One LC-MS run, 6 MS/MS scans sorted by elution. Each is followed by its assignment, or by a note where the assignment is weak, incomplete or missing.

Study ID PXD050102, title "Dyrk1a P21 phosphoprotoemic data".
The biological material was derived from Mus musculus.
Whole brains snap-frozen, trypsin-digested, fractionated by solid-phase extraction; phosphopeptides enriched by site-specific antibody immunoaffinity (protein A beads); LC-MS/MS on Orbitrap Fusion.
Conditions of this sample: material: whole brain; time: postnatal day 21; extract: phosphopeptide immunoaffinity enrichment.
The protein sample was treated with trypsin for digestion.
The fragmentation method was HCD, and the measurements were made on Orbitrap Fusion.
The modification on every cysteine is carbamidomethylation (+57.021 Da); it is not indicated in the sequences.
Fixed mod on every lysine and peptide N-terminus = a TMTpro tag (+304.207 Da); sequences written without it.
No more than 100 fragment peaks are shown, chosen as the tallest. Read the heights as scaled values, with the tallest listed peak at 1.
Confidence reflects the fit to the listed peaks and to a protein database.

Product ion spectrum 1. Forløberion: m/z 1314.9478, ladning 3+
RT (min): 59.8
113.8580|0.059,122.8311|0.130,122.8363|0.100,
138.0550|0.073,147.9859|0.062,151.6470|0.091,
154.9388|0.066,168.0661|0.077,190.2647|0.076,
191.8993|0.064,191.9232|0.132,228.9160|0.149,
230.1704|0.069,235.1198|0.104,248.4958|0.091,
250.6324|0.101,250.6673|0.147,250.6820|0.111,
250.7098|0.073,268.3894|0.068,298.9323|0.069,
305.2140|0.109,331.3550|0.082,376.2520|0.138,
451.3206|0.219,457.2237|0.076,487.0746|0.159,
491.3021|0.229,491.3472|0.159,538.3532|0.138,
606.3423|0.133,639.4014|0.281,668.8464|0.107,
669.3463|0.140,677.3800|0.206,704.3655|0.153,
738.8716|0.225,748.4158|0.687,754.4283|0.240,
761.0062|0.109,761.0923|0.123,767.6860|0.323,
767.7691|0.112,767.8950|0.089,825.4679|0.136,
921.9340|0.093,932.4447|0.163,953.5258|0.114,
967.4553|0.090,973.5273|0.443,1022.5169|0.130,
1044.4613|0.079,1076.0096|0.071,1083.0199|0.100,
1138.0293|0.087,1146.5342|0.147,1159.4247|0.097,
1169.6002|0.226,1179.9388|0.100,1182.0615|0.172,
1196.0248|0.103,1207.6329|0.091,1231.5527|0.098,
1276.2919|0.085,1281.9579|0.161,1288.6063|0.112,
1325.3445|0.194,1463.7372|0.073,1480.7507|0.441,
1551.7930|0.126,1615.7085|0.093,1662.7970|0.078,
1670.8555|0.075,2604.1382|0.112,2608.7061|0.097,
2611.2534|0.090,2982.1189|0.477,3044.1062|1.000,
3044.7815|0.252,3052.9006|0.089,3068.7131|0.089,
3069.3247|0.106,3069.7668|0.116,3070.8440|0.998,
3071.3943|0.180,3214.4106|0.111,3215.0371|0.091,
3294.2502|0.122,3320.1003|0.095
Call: ATEAAPQPHEAS(ph)GEAEATEQAPDVSEQADTSK via the M+2 peak, probability 98%
Chemical formula: C148[13C]14H257N40[15N]4O67P
Cleavages seen: 17 of 31
Protein's organism: Mus musculus
Labelled peaks:
intact tag 305.2140
b1 376.2520
y1 451.3206
y2 538.3532
b3 606.3423
y3 639.4014
b10²⁺ 668.8464
b10²⁺ isotope 669.3463
b4 677.3800
b11²⁺ 704.3655
b12-H3PO4²⁺ 738.8716
b5 748.4158
y4 754.4283
y5 825.4679
y6 953.5258
b7 973.5273
b20-H3PO4²⁺ 1146.5342
y8 1169.6002
b21-H3PO4²⁺ 1182.0615
b9 1207.6329
y11 1480.7507
y12 1551.7930
b14-H3PO4 1662.7970

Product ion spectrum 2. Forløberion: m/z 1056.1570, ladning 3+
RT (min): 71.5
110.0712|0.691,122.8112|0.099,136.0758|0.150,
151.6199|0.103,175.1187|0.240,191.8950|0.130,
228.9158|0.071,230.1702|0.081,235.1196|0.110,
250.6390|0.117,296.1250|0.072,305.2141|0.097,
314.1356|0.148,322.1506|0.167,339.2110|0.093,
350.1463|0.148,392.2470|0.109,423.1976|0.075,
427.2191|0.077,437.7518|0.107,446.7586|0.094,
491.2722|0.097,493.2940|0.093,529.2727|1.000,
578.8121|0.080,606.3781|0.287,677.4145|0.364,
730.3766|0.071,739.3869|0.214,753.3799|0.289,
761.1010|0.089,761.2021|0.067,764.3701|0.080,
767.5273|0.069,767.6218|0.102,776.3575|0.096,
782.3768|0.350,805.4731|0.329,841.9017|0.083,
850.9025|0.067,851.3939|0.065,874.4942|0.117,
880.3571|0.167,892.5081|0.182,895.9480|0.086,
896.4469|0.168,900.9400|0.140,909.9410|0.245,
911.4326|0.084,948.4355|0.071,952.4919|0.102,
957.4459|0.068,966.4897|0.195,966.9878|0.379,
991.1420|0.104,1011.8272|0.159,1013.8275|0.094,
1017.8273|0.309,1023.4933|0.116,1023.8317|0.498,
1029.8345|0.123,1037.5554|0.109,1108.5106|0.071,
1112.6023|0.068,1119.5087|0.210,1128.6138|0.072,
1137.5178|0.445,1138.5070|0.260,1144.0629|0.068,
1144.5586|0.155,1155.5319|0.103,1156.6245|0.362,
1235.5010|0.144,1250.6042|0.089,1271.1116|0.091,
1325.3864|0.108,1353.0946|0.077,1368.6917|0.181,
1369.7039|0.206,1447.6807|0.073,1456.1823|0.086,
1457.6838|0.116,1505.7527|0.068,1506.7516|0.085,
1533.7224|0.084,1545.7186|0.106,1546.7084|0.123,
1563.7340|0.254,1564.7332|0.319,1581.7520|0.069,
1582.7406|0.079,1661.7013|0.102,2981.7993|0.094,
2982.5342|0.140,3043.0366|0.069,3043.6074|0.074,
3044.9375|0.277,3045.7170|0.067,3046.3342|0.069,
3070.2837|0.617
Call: STLAQSYTPDHPSELPEEPSS(ph)PQER, probability 90% / STLAQSYTPDHPSELPEEPS(ph)SPQER, probability 5%
The fragments leave the site open.
Chemical formula: C126[13C]7H206N33[15N]2O52P
Mass error: +0.9 ppm
Cleavages seen: 14 of 24
Protein's organism: Mus musculus
Labelled peaks, assuming the first:
immonium H 110.0712
immonium Y 136.0758
y1 175.1187
internal HP 235.1196
internal TPD-H2O 296.1250
intact tag 305.2141
internal TPD 314.1356
internal HPS 322.1506
internal PDH 350.1463
b1 392.2470
internal PSEL 427.2191
b2 493.2940
y4 529.2727
b3 606.3781
b4 677.4145
b11²⁺ 753.3799
y7-H3PO4 782.3768
b5 805.4731
y15-H3PO4²⁺ 850.9025
b6-H2O 874.4942
y7 880.3571
b6 892.5081
b14-H2O²⁺ 900.9400
b14²⁺ 909.9410
b15²⁺ 966.4897
b15²⁺ isotope 966.9878
p-H3PO4³⁺ 1023.4933
b7-H2O 1037.5554
y10-H3PO4 1137.5178
b18²⁺ 1144.0629
b18²⁺ isotope 1144.5586
b8 1156.6245
y10 1235.5010
y11-H3PO4 1250.6042
b10 1368.6917
b10 isotope 1369.7039
b24-H3PO4²⁺ 1447.6807
b11 1505.7527
b11 isotope 1506.7516
y14-H3PO4 1563.7340
y14-H3PO4 isotope 1564.7332
y14 1661.7013

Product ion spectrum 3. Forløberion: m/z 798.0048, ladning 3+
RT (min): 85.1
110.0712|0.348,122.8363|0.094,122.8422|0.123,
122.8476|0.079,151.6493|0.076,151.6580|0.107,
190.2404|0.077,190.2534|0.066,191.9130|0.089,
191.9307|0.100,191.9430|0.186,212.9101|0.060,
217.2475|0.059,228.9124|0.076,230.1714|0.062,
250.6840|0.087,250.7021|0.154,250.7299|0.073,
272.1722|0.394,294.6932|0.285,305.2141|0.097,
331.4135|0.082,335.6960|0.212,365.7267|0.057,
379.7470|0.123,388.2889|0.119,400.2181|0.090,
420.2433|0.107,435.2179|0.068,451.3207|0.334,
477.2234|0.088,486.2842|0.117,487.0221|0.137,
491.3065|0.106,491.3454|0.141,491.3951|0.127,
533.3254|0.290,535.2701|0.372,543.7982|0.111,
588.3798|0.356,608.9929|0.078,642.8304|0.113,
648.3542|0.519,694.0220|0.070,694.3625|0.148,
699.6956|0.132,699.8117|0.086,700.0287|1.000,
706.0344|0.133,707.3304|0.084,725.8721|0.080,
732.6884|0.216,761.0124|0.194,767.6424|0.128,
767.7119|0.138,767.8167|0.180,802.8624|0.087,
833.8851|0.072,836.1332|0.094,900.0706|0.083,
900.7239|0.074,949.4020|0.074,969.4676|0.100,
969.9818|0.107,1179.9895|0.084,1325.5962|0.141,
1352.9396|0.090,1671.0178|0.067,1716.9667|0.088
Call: DDLPS(ph)T(ph)DDS(ph)GSGLHK, probability 60% / DDLPS(ph)T(ph)DDSGS(ph)GLHK, probability 35%
The fragments leave the site open.
Protein's organism: Mus musculus
Labelled peaks, assuming the first:
immonium H 110.0712
y2²⁺ 294.6932
intact tag 305.2141
y4²⁺ 379.7470
b1 420.2433
y1 451.3207
y7-H3PO4²⁺ 486.2842
b2 535.2701
y8-H3PO4²⁺ 543.7982
y2 588.3798
b3 648.3542

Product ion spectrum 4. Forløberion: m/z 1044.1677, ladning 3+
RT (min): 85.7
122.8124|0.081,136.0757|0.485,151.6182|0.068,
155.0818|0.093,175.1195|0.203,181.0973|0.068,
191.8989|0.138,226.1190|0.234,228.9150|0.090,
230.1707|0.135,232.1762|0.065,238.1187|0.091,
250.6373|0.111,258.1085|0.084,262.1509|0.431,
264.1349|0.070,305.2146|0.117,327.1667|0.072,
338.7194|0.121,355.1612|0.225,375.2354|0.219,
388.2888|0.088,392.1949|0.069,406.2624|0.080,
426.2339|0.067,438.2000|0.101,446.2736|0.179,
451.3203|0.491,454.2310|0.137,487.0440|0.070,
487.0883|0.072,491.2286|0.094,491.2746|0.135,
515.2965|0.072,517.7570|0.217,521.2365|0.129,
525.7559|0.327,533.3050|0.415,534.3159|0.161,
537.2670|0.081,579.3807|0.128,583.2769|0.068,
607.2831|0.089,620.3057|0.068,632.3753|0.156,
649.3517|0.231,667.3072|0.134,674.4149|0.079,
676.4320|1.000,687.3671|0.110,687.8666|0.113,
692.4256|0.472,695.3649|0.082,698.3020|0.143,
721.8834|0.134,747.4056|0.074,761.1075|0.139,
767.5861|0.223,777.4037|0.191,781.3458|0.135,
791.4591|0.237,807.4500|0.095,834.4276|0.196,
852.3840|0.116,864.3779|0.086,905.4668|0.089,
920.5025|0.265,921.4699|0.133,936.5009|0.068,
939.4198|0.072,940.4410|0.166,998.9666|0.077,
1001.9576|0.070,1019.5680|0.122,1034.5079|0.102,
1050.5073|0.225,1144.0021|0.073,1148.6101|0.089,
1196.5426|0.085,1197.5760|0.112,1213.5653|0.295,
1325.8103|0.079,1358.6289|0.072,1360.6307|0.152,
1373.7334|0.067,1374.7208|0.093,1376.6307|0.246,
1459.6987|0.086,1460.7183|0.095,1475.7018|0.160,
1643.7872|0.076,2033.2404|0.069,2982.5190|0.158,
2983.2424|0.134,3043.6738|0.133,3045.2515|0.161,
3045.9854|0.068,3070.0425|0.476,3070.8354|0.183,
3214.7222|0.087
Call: NNVY(ph)VMSPNASVCLYSPLAEQFSR, probability 25%
Labelled peaks:
immonium Y 136.0757
y1 175.1195
y2 262.1509
intact tag 305.2146
y3-NH3 392.1949
b2-H2O 515.2965
y9²⁺ 517.7570
b2 533.3050
b3 632.3753
y9 1034.5079
y10 1197.5760

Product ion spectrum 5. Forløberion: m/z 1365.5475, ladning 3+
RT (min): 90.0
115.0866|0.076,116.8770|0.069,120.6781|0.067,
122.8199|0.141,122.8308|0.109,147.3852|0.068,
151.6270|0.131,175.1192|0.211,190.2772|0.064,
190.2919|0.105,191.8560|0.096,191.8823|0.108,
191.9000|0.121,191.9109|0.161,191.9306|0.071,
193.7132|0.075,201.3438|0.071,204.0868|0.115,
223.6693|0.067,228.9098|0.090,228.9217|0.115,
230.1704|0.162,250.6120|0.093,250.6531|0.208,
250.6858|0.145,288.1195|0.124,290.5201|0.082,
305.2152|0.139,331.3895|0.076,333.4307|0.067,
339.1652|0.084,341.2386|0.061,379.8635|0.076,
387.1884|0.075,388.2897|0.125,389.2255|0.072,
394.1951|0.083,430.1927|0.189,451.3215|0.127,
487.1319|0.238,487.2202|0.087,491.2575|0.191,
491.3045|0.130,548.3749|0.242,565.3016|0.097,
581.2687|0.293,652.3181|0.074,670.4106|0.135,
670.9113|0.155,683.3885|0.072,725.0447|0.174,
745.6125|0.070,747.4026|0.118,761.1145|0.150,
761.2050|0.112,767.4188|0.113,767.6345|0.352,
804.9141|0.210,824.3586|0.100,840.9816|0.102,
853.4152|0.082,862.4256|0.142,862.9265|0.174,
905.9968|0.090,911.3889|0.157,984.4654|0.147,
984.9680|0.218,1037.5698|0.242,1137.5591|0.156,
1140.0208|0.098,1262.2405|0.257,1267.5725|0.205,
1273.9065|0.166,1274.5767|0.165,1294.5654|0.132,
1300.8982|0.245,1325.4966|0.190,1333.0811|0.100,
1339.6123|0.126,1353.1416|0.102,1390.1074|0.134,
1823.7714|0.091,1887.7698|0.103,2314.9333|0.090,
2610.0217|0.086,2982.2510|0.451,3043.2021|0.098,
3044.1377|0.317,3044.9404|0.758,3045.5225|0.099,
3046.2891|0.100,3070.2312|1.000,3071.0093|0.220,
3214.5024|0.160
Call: METHKEEDDEDS(ph)S(ph)TAS(ph)DSDLLSQDNYER, probability 30% / METHKEEDDEDSS(ph)T(ph)AS(ph)DSDLLSQDNYER, probability 20% / METHKEEDDEDS(ph)ST(ph)AS(ph)DSDLLSQDNYER, probability 20% / METHKEEDDEDS(ph)S(ph)T(ph)ASDSDLLSQDNYER, probability 15%
The fragments leave the site open.
Labelled peaks, assuming the first:
y1 175.1192
intact tag 305.2152
b2 565.3016
y4 581.2687
b7²⁺ 747.4026
b8²⁺ 804.9141
y6 824.3586
b9-H2O²⁺ 853.4152
b9²⁺ 862.4256
b9²⁺ isotope 862.9265
y7 911.3889
b11²⁺ 984.4654
b11²⁺ isotope 984.9680
y9 1137.5591
y11 1339.6123

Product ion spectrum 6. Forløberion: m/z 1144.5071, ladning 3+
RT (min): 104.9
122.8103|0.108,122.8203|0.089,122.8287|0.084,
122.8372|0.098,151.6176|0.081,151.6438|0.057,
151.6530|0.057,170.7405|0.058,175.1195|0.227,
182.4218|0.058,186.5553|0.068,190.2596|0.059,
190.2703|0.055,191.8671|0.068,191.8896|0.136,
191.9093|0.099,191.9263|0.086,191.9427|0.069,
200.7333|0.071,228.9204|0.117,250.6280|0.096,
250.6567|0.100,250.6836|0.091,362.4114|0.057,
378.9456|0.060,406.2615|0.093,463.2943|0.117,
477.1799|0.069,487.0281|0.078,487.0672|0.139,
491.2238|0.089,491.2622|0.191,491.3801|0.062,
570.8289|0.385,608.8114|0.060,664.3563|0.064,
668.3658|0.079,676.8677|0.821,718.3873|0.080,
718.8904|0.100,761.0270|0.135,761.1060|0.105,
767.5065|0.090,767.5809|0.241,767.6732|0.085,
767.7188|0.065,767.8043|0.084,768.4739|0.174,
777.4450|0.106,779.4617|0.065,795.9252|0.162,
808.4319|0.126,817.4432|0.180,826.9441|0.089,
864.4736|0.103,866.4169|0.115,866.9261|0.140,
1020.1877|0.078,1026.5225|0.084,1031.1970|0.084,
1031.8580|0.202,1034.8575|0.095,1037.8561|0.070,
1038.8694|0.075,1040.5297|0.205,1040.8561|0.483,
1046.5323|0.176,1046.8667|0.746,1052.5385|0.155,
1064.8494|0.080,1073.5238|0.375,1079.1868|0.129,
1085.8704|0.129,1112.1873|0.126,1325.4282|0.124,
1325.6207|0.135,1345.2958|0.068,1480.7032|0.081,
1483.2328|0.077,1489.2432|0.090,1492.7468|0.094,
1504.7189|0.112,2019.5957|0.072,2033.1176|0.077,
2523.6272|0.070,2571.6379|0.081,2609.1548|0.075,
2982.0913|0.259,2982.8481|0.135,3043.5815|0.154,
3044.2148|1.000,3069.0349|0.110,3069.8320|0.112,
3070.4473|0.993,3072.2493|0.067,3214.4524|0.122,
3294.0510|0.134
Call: TNSGISS(ph)ASGGS(ph)TEPTT(ph)PDSERPAQALLR, probability 30% / TNSGISS(ph)AS(ph)GGSTEPTT(ph)PDSERPAQALLR, probability 25% / TNSGISS(ph)ASGGST(ph)EPTT(ph)PDSERPAQALLR, probability 15%
The fragments leave the site open.
Labelled peaks, assuming the first:
y1 175.1195
b1 406.2615
y10²⁺ 570.8289
b4 664.3563
y12²⁺ 676.8677
y13-H3PO4²⁺ 718.3873
y13-H3PO4²⁺ isotope 718.8904
y7 768.4739
b5 777.4450
y15-H3PO4²⁺ 817.4432
b6 864.4736
y15²⁺ 866.4169
y15²⁺ isotope 866.9261